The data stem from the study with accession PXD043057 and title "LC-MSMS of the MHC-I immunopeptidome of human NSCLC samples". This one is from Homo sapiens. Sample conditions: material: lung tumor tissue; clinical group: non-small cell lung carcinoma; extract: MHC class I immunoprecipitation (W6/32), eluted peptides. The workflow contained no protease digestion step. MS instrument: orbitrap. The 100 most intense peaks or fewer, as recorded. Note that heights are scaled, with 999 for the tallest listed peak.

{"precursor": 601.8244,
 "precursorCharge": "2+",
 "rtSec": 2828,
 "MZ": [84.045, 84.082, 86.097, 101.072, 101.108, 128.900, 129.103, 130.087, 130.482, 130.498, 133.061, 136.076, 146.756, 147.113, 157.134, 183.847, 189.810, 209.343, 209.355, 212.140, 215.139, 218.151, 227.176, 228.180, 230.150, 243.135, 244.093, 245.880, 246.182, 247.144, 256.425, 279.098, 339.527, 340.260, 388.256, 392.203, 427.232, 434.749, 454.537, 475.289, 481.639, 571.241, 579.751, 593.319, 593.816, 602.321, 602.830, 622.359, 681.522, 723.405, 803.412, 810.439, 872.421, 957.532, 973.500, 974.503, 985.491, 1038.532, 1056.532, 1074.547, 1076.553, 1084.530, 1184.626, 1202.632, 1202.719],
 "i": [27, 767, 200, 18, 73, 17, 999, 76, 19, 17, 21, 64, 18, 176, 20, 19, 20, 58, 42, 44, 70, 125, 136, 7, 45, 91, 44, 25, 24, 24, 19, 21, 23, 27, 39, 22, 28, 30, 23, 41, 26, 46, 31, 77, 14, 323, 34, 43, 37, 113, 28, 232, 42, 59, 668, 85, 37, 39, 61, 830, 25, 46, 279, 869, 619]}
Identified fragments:
84.082  imm K-NH3
86.097  imm L/I
101.108  a_1
129.103  y_1-H2O
130.087  y_1-NH3
136.076  imm Y
147.113  y_1
212.140  b_2-H2O
218.151  y_2
230.150  b_2
388.256  y_4
475.289  y_5
593.319  parent-NH3 2+
593.816  parent-NH3 2+ isotope
622.359  y_6
723.405  y_7
810.439  y_8
872.421  b_8
973.500  y_9
974.503  y_9 isotope
985.491  b_9
1038.532  b_10-H2O
1056.532  b_10
1074.547  y_10
Possible sequences:
1. KTYSTFSGLAK	firm, 99%
Molecular formula: C55H87N13O17
Calculated mass: 1201.6343 Da
Mass error: -0.0 ppm
Matched intensity: 59%
Backbone bonds with an ion: 10 of 10
Species: Homo sapiens